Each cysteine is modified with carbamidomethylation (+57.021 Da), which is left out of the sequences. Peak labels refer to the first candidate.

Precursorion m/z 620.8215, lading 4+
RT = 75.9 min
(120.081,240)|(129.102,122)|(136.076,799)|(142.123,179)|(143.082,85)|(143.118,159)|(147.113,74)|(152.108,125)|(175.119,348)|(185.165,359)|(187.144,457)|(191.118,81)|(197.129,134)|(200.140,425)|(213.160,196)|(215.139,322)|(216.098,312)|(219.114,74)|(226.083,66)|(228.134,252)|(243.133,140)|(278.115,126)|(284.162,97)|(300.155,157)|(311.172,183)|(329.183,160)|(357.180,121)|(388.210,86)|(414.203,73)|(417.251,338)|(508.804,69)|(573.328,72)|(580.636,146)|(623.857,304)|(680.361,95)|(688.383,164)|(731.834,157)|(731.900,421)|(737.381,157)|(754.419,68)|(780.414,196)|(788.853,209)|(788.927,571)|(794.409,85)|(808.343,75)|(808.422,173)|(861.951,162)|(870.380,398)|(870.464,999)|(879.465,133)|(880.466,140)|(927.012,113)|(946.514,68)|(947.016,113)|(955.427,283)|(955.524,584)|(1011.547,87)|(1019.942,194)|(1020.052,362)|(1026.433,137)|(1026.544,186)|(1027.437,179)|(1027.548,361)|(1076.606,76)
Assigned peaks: [(136.076, "imm Y"), (175.119, "y_1+"), (187.144, "a_2+"), (197.129, "b_2-H2O+"), (215.139, "b_2+"), (311.172, "b_3-H2O+"), (329.183, "b_3+"), (357.180, "int(NLE)"), (388.210, "y_6++"), (414.203, "int(NLEG)"), (417.251, "y_3+"), (508.804, "y_8++"), (573.328, "y_9++"), (580.636, "y_14+++"), (623.857, "y_10++"), (870.464, "y_7-H2O+")]
Best hit: LTNLEGIYNSETEKLRSDLER
Chance of being right: 0.90
Also possible: -
Monoisotopic mass: 2479.2554 Da | Precursor mass error: +0.6 ppm | Backbone bonds with an ion: 9 of 20 | Order not shown by the fragments: L1-T2, L4-I7, Y8-E11, K14-L15, R16-D18, L19-E20

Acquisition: The sample was sourced from Homo sapiens. The sample: clinical group: histologically normal; time: adult; material: frontal cortex; extract: basic reversed-phase peptide fractionation; method: basic reversed-phase fractionation, LTQ Orbitrap Elite; fraction: 16. Enzyme used for proteolysis: trypsin. The technique used to fragment the peptides was HCD.